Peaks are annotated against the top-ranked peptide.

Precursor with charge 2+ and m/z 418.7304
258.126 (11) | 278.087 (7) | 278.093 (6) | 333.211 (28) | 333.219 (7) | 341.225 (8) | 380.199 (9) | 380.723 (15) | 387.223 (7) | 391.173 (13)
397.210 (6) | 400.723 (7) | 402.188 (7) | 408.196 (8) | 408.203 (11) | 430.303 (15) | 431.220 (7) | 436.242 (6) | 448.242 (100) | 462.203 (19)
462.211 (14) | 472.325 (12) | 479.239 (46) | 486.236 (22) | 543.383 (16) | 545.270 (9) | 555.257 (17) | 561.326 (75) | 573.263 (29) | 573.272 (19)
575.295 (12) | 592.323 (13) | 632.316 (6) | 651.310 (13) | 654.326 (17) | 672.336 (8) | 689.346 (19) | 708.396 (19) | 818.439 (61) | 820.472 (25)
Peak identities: 333.211 [y(3) +SVK], 448.242 [y(4) +D], 561.326 [y(5) +I], 708.396 [y(6) +F], 431.220 [y(4)-17], 258.126 [b(2)-18], 486.236 [b(4)-18], 573.263 [b(5)-18], 672.336 [b(6)-18]
Top hit: QFIDSVK (prob. 0.95)
Elemental formula: C38H61N9O12; Matched intensity: 40%; Neutral mass: 835.446 Da; Order not shown by the fragments: S5-K7

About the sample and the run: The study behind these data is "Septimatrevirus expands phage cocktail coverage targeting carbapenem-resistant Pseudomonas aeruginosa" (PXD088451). For digestion, trypsin was used. MS used: timsTOF HT.